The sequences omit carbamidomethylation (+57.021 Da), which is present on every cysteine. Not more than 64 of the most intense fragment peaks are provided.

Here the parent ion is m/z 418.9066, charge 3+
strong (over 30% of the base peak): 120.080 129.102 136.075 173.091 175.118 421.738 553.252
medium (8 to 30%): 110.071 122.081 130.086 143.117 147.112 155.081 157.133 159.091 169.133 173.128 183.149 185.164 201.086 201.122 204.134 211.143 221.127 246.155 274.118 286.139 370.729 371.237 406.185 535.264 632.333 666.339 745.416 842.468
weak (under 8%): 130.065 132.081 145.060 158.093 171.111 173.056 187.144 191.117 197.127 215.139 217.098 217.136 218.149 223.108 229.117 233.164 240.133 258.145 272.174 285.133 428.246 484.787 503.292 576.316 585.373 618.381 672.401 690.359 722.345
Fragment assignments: {"y1-H2O": 129.102, "y1-NH3": 130.086, "y1": 147.112, "a2": 173.091, "b2": 201.086, "y7++": 421.738, "y4": 503.292, "y5": 632.333, "y6": 745.416, "y7": 842.468}
First choice: AEVLPLEEARK 98%
Error: +0.0 ppm; Intensity explained: 24%; Neutral mass: 1253.698 Da; Order not fixed by the main ion series: A1-E2, V3-L4, E8-R10
Probably co-isolated: DGLFCAR, 2+, precursor 419.70. Ions: b2 173.056, y1 175.118, y2 246.155, b3 286.139, y3 406.185, y4 553.252, y5 666.339

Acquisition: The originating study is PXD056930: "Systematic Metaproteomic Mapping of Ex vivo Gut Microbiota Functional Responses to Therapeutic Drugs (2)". The sample: organism: human gut metagenome; material: feces (ex vivo cultured gut microbiota). Enzymatic digestion was performed using trypsin. Mass spectrometer: Orbitrap Exploris 480. Fragmentation method: HCD.